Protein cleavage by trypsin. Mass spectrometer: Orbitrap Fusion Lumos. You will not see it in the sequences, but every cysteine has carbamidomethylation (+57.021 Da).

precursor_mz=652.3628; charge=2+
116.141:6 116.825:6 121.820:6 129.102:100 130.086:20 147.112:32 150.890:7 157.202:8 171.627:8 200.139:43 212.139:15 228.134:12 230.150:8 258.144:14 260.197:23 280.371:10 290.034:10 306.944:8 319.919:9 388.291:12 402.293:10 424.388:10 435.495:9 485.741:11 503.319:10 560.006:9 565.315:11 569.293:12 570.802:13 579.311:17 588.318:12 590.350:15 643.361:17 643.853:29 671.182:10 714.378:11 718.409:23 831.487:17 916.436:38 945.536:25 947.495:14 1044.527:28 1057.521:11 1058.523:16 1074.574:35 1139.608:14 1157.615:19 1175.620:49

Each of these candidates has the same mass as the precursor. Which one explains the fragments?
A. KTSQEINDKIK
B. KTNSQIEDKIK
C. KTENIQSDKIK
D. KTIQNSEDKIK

KTENIQSDKIK (C).

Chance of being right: 99%
Assignments: 129.102: y1-H2O, 1175.620: y10, 200.139: int NI-CO, 916.436: b8, 1074.574: y9, 147.112: y1, 643.853: parent-NH3++, 1044.527: b9, 945.536: y8, 718.409: y6, 260.197: y2, 130.086: y1-NH3, 1157.615: b10, 579.311: b10++, 831.487: y7, 643.361: parent-H2O++, 590.350: y5, 212.139: b2-H2O, 1139.608: b10-H2O, 570.802: b10-NH3++, 588.318: y10++, 388.291: y3, 228.134: int NI, 569.293: b5-NH3, 714.378: b6, 503.319: y4, 230.150: b2